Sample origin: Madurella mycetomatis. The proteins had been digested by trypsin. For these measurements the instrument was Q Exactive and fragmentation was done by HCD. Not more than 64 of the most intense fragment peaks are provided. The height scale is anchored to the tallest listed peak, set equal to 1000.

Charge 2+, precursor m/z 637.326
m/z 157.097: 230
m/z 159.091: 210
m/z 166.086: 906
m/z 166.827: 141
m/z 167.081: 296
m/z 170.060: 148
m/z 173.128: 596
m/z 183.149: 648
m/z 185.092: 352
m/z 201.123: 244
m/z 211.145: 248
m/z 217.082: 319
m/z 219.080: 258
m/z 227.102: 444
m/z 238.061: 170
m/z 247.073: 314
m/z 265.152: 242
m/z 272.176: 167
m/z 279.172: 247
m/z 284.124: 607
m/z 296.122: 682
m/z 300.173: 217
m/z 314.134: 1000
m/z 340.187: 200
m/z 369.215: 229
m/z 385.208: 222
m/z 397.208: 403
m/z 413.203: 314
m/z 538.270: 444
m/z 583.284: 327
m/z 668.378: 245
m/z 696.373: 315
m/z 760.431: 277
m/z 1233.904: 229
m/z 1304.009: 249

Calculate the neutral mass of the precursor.
Result 1272.637 Da; calc: (m/z − 1.00728) × 2.

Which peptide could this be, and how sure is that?
1. WLGPEIPSEVF: almost certain, 99%

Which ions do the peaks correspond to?
ion	m/z
imm W	159.091
y1	166.086
y2	265.152
a2	272.176
b2	300.173
b5	583.284
a6	668.378
b6	696.373

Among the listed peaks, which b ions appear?
b2, b5 and b6.

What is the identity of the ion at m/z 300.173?
For m/z 300.173, the assignment is b2: the first 2 residues (WL), charge 1+.

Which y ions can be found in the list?
y1 and y2.

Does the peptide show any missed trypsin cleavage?
No, none.